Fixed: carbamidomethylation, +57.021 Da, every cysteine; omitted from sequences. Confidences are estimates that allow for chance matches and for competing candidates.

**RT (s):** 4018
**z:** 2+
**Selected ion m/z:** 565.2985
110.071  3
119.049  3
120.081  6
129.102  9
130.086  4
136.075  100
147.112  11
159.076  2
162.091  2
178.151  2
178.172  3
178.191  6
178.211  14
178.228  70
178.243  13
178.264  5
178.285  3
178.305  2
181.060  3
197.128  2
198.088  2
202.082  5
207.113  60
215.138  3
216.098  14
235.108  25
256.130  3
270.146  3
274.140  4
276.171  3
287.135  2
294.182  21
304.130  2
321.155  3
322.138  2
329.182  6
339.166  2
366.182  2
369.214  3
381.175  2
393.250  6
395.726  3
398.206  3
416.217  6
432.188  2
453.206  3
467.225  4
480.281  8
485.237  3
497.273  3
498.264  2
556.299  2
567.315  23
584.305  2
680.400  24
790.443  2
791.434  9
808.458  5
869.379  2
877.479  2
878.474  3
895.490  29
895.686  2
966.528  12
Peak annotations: 136.075 is imm(Y), 207.113 is a2, 895.490 is y8, 235.108 is b2, 680.400 is y6, 567.315 is y5, 294.182 is y2, 216.098 is SQ internal, 966.528 is y9, 147.112 is y1, 791.434 is y7-NH3, 129.102 is y1-H2O, 480.281 is y4, 120.081 is imm(F), 416.217 is SQLS internal, 393.250 is y3, 329.182 is SQL internal, 808.458 is y7, 274.140 is SSV internal, 130.086 is y1-NH3, 256.130 is SSV-H2O internal, 276.171 is y2-H2O, 395.726 is y7-H2O^2, 159.076 is AS internal, 432.188 is b4-H2O, 304.130 is b3-H2O, 556.299 is precursor-H2O^2, 287.135 is ASQ internal, 790.443 is y7-H2O, 322.138 is b3, 877.479 is y8-H2O, 198.088 is SQ-H2O internal
Candidates, best first: {"YASQLSSVFK": "99%"}
Precursor error: +0.8 ppm; Bonds covered: 9 of 9; Observed mass: 1128.582 Da; Stretches of unproven order: none

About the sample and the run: Sample organism: Arabidopsis thaliana. Recorded for this sample: strain: Col-0; method: IP-MS, 140 min gradient, Orbitrap. The digestion used trypsin. Fragmentation = HCD.